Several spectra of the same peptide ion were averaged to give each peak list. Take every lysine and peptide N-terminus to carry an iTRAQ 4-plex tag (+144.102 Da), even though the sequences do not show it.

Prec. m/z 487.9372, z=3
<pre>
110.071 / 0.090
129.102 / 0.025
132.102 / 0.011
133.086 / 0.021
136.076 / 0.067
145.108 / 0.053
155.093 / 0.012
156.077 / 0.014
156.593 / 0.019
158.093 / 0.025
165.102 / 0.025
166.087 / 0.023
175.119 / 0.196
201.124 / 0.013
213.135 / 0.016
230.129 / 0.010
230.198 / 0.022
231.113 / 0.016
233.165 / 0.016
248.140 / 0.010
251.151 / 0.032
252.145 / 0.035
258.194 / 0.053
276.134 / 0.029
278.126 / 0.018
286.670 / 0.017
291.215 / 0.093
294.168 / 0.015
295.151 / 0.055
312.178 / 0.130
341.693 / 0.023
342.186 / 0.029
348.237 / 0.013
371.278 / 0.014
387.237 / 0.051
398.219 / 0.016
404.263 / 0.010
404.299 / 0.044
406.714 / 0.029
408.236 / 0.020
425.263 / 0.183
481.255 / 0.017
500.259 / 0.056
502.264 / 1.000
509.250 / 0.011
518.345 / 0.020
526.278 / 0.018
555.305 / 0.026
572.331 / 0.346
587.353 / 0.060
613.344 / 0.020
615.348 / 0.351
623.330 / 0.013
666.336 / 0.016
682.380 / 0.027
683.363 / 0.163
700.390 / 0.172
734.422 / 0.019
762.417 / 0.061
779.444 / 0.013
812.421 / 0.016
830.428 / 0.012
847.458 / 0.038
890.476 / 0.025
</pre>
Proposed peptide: IEDIFQFLHR [99%]
Modified residues: only the fixed ones
Calculated monoisotopic mass: 1460.7898 Da
Share of listed intensity explained: 82%
Cleavages seen: 9 of 9
Order not fixed by the main ion series: none
Assignments: 502.264 b3 | 615.348 b4 | 572.331 y4 | 175.119 y1 | 425.263 y3 | 700.390 y5 | 683.363 y5-NH3 | 312.178 y2 | 110.071 imm(H) | 762.417 b5 | 587.353 a4 | 295.151 y2-NH3 | 258.194 b1 | 145.108 cleaved tag | 387.237 b2 | 847.458 y6 | 251.151 int LH | 342.186 y5-NH3^2+ | 276.134 int FQ | 555.305 y4-NH3 | 890.476 b6 | 158.093 y1-NH3 | 230.198 a1 | 408.236 y3-NH3 | 156.593 y2^2+ | 734.422 a5 | 526.278 int QFLH | 286.670 y4^2+ | 398.219 int FLH | 213.135 y3^2+ | 294.168 y2-H2O | 830.428 y6-NH3 | 248.140 int FQ-CO

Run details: The material is from Plasmodium falciparum. For these spectra the fragmentation method was HCD.